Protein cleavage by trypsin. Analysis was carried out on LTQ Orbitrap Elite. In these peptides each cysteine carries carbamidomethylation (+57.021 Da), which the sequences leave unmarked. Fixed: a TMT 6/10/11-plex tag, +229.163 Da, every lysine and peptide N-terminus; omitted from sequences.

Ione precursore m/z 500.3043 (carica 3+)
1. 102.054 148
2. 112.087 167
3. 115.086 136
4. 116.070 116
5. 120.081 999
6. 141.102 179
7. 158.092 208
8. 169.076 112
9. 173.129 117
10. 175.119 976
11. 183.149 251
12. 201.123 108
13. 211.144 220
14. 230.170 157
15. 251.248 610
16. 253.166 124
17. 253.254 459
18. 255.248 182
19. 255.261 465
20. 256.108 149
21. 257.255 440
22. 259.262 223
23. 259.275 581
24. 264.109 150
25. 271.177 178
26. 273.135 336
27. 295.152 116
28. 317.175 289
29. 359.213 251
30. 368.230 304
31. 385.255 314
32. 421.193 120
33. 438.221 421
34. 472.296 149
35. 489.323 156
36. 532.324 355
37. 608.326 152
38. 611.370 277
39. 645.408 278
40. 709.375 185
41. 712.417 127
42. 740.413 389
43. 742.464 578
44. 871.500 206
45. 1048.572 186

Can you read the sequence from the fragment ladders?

Taking the precursor at m/z 500.3043 with its charge of 3+, we get a neutral mass of 1497.891 Da.

For the y series, read from the C-terminus and start from water plus a proton (19.018):
y1 175.119: +156.101 = R
y3 385.255: +210.136 = perhaps L/I + P (order unknown)
y4 532.324: +147.069 = F
y5 645.408: +113.084 = L/I
y6 742.464: +97.056 = P
y7 871.500: +129.036 = E
End of the y ladder to MH+: 627.40 = a stretch of undetermined residues

b series, N-terminal residue first, counted from a proton (1.007):
b1 359.213: +358.206 = E with the terminal +229.16
b2 472.296: +113.083 = L/I

b 472.296 plus y 871.500 differs from the neutral mass plus two protons by 156.11 = R

These singly charged ions give only part of the sequence: ELREPLF(210.136 Da)R. Mass does not tell L from I, so L stands for either.

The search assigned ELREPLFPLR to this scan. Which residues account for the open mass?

The gap of 210.136 is PL, calculated 210.137.
Total: 1497.887 Da calculated, 1497.891 Da from the precursor.

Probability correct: 99%
Peak annotations:
- 175.12: y1
- 385.26: y3
- 532.32: y4
- 645.41: y5
- 742.46: y6
- 871.50: y7
- 359.21: b1
- 472.30: b2
- 158.09: y1-NH3
- 271.18: y2-NH3
- 368.23: y3-NH3
- 611.37: b3-NH3
- 740.41: b4-NH3
- 183.15: PL-CO internal
- 211.14: PL internal
- 102.05: immonium E
- 112.09: immonium R-NH3
- 120.08: immonium F
- 230.17: whole tag